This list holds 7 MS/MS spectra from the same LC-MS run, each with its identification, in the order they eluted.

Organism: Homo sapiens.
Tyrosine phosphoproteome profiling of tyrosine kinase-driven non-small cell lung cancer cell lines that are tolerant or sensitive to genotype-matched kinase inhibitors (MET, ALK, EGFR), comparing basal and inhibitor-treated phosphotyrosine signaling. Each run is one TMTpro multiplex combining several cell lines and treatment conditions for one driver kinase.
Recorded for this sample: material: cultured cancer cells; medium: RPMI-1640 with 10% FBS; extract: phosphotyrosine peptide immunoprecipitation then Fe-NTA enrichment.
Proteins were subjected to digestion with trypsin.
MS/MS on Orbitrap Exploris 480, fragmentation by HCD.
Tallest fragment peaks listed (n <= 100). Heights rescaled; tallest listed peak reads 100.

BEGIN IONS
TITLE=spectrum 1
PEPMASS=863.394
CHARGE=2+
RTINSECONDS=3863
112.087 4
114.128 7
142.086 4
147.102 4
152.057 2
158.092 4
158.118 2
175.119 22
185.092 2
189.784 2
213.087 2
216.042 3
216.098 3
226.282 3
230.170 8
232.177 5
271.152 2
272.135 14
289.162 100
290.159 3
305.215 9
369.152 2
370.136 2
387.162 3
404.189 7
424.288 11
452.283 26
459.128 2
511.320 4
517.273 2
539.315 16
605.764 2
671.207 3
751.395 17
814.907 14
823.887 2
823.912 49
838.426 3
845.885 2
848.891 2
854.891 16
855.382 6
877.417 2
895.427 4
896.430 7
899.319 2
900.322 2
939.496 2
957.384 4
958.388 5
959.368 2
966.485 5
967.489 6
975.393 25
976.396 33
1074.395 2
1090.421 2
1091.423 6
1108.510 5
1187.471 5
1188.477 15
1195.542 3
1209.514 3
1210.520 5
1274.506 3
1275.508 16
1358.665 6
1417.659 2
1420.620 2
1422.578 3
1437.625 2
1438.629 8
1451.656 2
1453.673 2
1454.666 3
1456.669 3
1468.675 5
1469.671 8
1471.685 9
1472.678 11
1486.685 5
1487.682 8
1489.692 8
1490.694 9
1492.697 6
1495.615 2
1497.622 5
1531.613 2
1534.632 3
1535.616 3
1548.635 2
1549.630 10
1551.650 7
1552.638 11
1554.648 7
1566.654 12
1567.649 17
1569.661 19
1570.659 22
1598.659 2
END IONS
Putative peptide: (tmtpro)-FSPDSQY(ph)IDNR
Chance of being right: 99%
Calculated mass: 1724.7732 Da
Backbone bonds with an ion: 10 of 10
Source protein: Partitioning defective 3 homolog (PARD3, Q8TEW0)
Species: Homo sapiens
Order not fixed by the main ion series: none
Peak assignments:
- 112.087: imm(R-NH3)
- 158.092: y_1-NH3
- 175.119: y_1
- 216.042: imm(Y(ph))
- 271.152: y_2-H2O
- 272.135: y_2-NH3
- 289.162: y_2
- 305.215: intact tag
- 387.162: y_3-NH3
- 404.189: y_3
- 424.288: a_1
- 452.283: b_1
- 459.128: internal-SQY(ph)
- 511.320: a_2
- 517.273: y_4
- 539.315: b_2
- 671.207: internal-PDSQY(ph)
- 751.395: b_4
- 838.426: b_5
- 957.384: y_7-H2O
- 966.485: b_6
- 975.393: y_7
- 1090.421: y_8
- 1187.471: y_9
- 1209.514: b_7
- 1274.506: y_10
- 1437.625: b_9
- 1534.632: b_10-NH3

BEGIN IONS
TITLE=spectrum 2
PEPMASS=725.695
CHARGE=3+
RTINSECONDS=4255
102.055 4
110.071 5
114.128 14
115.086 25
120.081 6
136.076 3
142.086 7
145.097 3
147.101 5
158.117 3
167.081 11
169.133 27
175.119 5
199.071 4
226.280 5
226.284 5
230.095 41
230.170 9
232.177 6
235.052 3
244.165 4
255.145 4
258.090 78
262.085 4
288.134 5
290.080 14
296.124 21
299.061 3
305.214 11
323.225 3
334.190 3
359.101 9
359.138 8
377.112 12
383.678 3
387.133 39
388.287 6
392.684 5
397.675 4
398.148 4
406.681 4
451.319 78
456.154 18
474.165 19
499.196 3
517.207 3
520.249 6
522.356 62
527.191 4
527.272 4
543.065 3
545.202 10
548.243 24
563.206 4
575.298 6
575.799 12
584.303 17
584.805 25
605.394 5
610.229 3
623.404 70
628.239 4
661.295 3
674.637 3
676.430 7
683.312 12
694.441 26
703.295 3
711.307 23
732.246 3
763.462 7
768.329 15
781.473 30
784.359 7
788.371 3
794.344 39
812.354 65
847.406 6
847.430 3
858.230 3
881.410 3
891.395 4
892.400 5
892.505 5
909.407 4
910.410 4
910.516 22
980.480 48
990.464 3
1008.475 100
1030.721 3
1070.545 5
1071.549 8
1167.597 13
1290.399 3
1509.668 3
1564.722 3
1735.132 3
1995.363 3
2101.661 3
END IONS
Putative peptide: (tmtpro)-Y(ph)YTPVPC(cam)ESATAK(tmtpro)
Chance of being right: 90%
Other contenders: (tmtpro)-YY(ph)TPVPC(cam)ESATAK(tmtpro) 10%
Too few site-determining ions to place the modification firmly.
Calculated mass: 2174.0616 Da
Backbone bonds with an ion: 12 of 12
Source protein: Signal transducer and activator of transcription 5B (STAT5B, P51692)
Species: Homo sapiens
Order not fixed by the main ion series: none
Peak assignments (top candidate):
- 102.055: imm(E)
- 136.076: imm(Y)
- 230.095: internal-PC(cam)-CO
- 258.090: internal-PC(cam)
- 262.085: internal-C(cam)E-CO
- 290.080: internal-C(cam)E
- 305.214: intact tag
- 359.101: internal-C(cam)ES-H2O
- 377.112: internal-C(cam)ES
- 387.133: internal-PC(cam)E
- 451.319: y_1
- 474.165: internal-PC(cam)ES
- 520.249: a_1
- 522.356: y_2
- 545.202: internal-PC(cam)ESA
- 548.243: b_1
- 575.298: y_8-H2O++
- 584.303: y_8++
- 605.394: y_3-H2O
- 623.404: y_3
- 676.430: y_4-H2O
- 683.312: a_2
- 694.441: y_4
- 711.307: b_2
- 763.462: y_5-H2O
- 781.473: y_5
- 784.359: a_3
- 794.344: b_3-H2O
- 812.354: b_3
- 881.410: a_4
- 891.395: b_4-H2O
- 892.505: y_6-H2O
- 909.407: b_4
- 910.410: b_4 isotope
- 910.516: y_6
- 980.480: a_5
- 990.464: b_5-H2O
- 1008.475: b_5
- 1070.545: y_7
- 1167.597: y_8

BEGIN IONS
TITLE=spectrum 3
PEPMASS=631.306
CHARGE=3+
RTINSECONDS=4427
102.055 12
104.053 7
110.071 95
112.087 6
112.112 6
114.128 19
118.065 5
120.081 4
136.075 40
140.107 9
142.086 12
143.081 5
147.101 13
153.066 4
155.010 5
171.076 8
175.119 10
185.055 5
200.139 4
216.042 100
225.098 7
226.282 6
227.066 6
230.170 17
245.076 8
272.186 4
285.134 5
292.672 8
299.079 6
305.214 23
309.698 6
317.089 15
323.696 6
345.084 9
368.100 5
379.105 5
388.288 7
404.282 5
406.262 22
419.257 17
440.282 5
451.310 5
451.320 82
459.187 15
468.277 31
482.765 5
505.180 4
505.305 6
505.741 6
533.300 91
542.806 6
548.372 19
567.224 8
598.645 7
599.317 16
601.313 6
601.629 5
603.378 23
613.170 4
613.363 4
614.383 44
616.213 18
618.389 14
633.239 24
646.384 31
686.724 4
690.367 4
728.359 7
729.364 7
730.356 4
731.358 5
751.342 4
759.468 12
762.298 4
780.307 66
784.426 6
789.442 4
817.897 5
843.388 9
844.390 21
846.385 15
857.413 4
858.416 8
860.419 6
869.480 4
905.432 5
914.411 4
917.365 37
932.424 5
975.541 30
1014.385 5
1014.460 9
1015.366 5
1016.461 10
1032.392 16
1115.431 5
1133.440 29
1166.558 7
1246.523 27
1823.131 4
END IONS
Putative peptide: (tmtpro)-NNILTDHFQY(ph)SR
Chance of being right: 99%
Calculated mass: 1890.8950 Da
Backbone bonds with an ion: 10 of 11
Source protein: Solute carrier family 35 member E1 (SLC35E1, Q96K37)
Species: Homo sapiens
Order not fixed by the main ion series: Y10-S11
Peak assignments:
- 110.071: imm(H)
- 112.087: imm(R-NH3)
- 120.081: imm(F)
- 136.075: imm(Y)
- 175.119: y_1
- 216.042: imm(Y(ph))
- 285.134: internal-HF
- 305.214: intact tag
- 419.257: b_1
- 459.187: y_6++
- 505.180: y_3
- 505.305: a_2
- 533.300: b_2
- 567.224: y_8++
- 598.645: precursor-H3PO4+++
- 616.213: y_4-NH3
- 618.389: a_3
- 633.239: y_4
- 646.384: b_3
- 759.468: b_4
- 762.298: y_5-H2O
- 780.307: y_5
- 917.365: y_6
- 975.541: b_6
- 1014.385: y_7-H2O
- 1015.366: y_7-NH3
- 1032.392: y_7
- 1115.431: y_8-H2O
- 1133.440: y_8
- 1246.523: y_9

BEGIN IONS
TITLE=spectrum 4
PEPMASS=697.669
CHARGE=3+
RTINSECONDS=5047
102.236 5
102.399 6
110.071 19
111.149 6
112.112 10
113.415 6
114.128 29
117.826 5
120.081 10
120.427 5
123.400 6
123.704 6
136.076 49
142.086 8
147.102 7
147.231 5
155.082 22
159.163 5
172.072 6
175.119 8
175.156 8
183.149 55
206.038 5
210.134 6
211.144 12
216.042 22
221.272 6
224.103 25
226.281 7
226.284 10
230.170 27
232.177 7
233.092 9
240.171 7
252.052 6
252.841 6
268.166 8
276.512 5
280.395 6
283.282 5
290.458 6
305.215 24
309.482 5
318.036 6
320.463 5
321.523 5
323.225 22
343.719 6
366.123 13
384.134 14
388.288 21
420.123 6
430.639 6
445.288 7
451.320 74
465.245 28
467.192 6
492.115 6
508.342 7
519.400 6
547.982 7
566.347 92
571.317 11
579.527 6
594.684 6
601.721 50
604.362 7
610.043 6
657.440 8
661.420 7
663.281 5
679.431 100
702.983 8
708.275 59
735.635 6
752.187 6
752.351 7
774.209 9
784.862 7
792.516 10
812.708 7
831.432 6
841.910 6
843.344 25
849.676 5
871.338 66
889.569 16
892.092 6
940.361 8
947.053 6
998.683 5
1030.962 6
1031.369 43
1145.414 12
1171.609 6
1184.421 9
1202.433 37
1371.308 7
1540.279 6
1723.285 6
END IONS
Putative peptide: (tmtpro)-C(cam)Y(ph)YC(cam)NGPILDK(tmtpro)
Chance of being right: 98%
Calculated mass: 2089.9863 Da
Backbone bonds with an ion: 10 of 10
Source protein: Paxillin (PXN, P49023)
Species: Homo sapiens
Order not fixed by the main ion series: none
Peak assignments:
- 136.076: imm(Y)
- 155.082: internal-GP
- 172.072: internal-NG
- 183.149: internal-PI-CO
- 211.144: internal-PI
- 216.042: imm(Y(ph))
- 268.166: internal-GPI
- 305.215: intact tag
- 445.288: y_5++
- 451.320: y_1
- 465.245: b_1
- 566.347: y_2
- 661.420: y_3-H2O
- 679.431: y_3
- 708.275: b_2
- 792.516: y_4
- 843.344: a_3
- 871.338: b_3
- 889.569: y_5
- 1031.369: b_4
- 1145.414: b_5
- 1184.421: b_6-H2O
- 1202.433: b_6

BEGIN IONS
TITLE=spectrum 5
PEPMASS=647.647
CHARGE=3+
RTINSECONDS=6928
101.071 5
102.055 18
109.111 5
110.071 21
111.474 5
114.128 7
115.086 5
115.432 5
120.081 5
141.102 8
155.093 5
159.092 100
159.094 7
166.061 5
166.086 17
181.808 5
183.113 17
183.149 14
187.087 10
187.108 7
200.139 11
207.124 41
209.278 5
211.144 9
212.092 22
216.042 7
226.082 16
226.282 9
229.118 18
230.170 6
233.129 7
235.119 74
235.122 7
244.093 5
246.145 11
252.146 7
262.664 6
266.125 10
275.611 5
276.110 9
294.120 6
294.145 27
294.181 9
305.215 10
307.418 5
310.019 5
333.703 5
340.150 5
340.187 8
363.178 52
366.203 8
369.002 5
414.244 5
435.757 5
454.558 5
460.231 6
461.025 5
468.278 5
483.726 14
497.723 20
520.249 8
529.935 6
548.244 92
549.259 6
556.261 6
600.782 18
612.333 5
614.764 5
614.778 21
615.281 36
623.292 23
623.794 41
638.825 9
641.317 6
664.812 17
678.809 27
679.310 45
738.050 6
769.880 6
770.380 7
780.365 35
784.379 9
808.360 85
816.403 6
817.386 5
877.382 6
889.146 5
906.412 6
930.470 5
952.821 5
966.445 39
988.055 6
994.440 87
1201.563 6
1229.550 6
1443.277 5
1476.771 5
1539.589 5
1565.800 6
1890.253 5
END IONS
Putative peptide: (tmtpro)-Y(ph)PYWPHQPIENL
Chance of being right: 90%
Other contenders: (tmtpro)-YPY(ph)WPHQPIENL 5%
Too few site-determining ions to place the modification firmly.
Calculated mass: 1939.9194 Da
Backbone bonds with an ion: 6 of 11
Source protein: ATP synthase peripheral stalk subunit d, mitochondrial (ATP5PD, O75947)
Species: Homo sapiens
Order not fixed by the main ion series: P2-Y3, P5-H6, P8-E10, N11-L12
Peak assignments (top candidate):
- 101.071: imm(Q)
- 102.055: imm(E)
- 110.071: imm(H)
- 159.092: imm(W)
- 216.042: imm(Y(ph))
- 229.118: y_2-NH3
- 246.145: y_2
- 305.215: intact tag
- 340.187: internal-PIE
- 363.178: internal-PHQ
- 460.231: internal-PHQP
- 520.249: a_1
- 548.244: b_1
- 549.259: internal-WPHQ
- 614.778: b_6++
- 678.809: b_7++
- 780.365: a_3
- 808.360: b_3
- 930.470: y_8-NH3
- 966.445: a_4
- 994.440: b_4

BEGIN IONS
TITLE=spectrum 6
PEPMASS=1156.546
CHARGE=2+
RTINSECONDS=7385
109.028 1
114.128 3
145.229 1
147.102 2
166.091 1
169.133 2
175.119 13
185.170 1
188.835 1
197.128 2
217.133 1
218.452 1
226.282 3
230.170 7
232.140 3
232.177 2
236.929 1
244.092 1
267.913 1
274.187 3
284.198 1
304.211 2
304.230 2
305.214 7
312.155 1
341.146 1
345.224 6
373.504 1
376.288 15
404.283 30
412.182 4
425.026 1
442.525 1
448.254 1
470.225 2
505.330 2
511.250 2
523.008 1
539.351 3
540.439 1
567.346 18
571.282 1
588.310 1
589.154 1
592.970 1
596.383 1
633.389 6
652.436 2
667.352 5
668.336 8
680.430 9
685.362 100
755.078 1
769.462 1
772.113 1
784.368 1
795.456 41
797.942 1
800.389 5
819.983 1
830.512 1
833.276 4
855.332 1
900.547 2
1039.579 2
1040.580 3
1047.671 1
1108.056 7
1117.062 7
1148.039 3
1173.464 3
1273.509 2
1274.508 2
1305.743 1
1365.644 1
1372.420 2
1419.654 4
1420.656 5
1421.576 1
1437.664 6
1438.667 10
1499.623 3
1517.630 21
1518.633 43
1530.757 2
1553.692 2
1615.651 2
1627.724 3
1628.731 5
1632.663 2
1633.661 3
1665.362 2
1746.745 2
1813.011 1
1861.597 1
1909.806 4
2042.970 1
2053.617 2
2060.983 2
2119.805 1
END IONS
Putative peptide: (tmtpro)-VYIDPFTY(ph)EDPNEAVR
Chance of being right: 90%
Other contenders: (tmtpro)-VYIDPFT(ph)YEDPNEAVR 10%
Too few site-determining ions to place the modification firmly.
Calculated mass: 2311.0734 Da
Backbone bonds with an ion: 11 of 15
Order not fixed by the main ion series: P5-F6, T7-E9, N12-E13
Peak assignments (top candidate):
- 175.119: y_1
- 244.092: internal-NE
- 274.187: y_2
- 305.214: intact tag
- 341.146: internal-PNE
- 345.224: y_3
- 376.288: a_1
- 404.283: b_1
- 412.182: internal-PNEA
- 511.250: internal-PNEAV
- 539.351: a_2
- 567.346: b_2
- 571.282: y_5-NH3
- 588.310: y_5
- 589.154: internal-TY(ph)ED
- 652.436: a_3
- 667.352: y_6-H2O
- 668.336: y_6-NH3
- 680.430: b_3
- 685.362: y_6
- 795.456: b_4
- 800.389: y_7
- 833.276: internal-PFTY(ph)ED
- 1039.579: b_6
- 1148.039: precursor-NH3++
- 1273.509: y_10
- 1274.508: y_10 isotope
- 1365.644: b_8-H2O
- 1499.623: y_12-H2O
- 1517.630: y_12
- 1627.724: b_10
- 1628.731: b_10 isotope
- 1632.663: y_13
- 1633.661: y_13 isotope

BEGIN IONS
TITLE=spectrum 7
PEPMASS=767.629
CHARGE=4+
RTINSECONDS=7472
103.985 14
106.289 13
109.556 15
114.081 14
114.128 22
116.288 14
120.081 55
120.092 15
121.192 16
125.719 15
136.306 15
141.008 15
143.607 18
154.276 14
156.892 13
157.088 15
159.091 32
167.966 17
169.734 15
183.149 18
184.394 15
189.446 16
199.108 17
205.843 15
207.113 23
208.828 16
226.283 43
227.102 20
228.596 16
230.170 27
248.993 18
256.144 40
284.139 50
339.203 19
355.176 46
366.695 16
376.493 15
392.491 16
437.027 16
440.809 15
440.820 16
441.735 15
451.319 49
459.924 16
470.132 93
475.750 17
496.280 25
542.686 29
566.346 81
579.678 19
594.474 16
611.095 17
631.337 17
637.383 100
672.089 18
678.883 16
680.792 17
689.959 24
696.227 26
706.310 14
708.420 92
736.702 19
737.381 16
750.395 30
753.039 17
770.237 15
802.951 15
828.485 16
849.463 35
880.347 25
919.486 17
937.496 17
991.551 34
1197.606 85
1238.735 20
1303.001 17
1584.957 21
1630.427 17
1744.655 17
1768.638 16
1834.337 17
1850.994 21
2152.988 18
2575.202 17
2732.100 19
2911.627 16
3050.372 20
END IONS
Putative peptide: (tmtpro)-QESTVSFNPY(ph)EPELAPWAADK(tmtpro)
Chance of being right: 90%
Calculated mass: 3066.4873 Da
Backbone bonds with an ion: 8 of 20
Source protein: Tyrosine-protein kinase SYK (SYK, P43405)
Species: Homo sapiens
Order not fixed by the main ion series: Q1-T4, S6-N8, P9-A15, P16-W17
Peak assignments:
- 120.081: imm(F)
- 159.091: imm(W)
- 355.176: internal-APW
- 451.319: y_1
- 470.132: internal-PY(ph)E
- 496.280: y_6++
- 566.346: y_2
- 631.337: b_3-H2O
- 637.383: y_3
- 696.227: internal-PY(ph)EPE
- 708.420: y_4
- 750.395: b_4
- 849.463: b_5
- 991.551: y_6
- 1197.606: b_8